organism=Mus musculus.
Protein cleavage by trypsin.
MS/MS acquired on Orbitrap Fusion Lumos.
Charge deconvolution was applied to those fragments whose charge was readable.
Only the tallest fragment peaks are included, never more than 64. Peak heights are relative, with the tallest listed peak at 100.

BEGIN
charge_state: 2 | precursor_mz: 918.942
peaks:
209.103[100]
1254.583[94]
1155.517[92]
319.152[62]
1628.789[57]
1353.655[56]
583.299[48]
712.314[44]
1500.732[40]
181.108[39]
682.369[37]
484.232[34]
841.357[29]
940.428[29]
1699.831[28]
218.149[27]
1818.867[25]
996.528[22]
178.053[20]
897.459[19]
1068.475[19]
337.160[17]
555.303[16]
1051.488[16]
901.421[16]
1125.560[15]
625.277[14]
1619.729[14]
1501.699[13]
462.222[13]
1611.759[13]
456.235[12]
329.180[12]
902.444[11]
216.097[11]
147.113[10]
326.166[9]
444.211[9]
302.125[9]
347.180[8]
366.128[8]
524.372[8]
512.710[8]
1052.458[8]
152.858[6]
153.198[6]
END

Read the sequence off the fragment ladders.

The 2+ precursor at m/z 918.942 corresponds to a neutral mass of 1835.869 Da.

y series from the C-terminal end, starting value H2O + H+ (19.018):
y1 147.113: +128.095 = K
y2 218.149: +71.036 = A
y4 462.222: +244.073 = possibly D + E, or M(+15.99) + P (order not shown)
y5 625.277: +163.055 = Y
y6 712.314: +87.037 = S
y7 841.357: +129.043 = E
y8 940.428: +99.071 = V
y9 1068.475: +128.047 = Q
y10 1155.517: +87.042 = S
y11 1254.583: +99.066 = V
y12 1353.655: +99.072 = V
y13 1500.732: +147.077 = F
y14 1628.789: +128.057 = Q
y15 1699.831: +71.042 = A
The last y ion falls 137.05 short of MH+, which corresponds to H

b series | from N-terminus | start H+ (1.007):
b2 209.103: +208.096 = possibly A + H (order not shown)
b3 337.160: +128.057 = Q
b4 484.232: +147.072 = F
b5 583.299: +99.067 = V
b6 682.369: +99.070 = V
b8 897.459: +215.090 = possibly N + T, or Q + S (order not shown)
b9 996.528: +99.069 = V
b10 1125.560: +129.032 = E
b 1619.729: +494.169 = unidentified residues
From the final b ion to the whole peptide (MH+ minus water): 199.14 = possibly A + K (order not shown)

That gives HAQFVVSQVESY<244.073>AK; these steps do not settle the rest.

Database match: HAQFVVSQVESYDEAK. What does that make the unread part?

DE accounts for the 244.073 gap (calc. 244.070).
Calculated mass 1835.869 Da; observed 1835.869 Da.

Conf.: 99%
Peak assignments: y(1) at 147.113, y(2) at 218.149, y(4) at 462.222, y(5) at 625.277, y(6) at 712.314, y(7) at 841.357, y(8) at 940.428, y(9) at 1068.475, y(10) at 1155.517, y(11) at 1254.583, y(12) at 1353.655, y(13) at 1500.732, y(14) at 1628.789, y(15) at 1699.831, b(2) at 209.103, b(3) at 337.160, b(4) at 484.232, b(5) at 583.299, b(6) at 682.369, b(8) at 897.459, b(9) at 996.528, b(10) at 1125.560, b(14) at 1619.729, y(3)-H2O at 329.180, y(4)-H2O at 444.211, y(14)-NH3 at 1611.759, b(3)-H2O at 319.152, a(2) at 181.108, a(4) at 456.235, a(5) at 555.303, int. SQ at 216.097, int. SYD at 366.128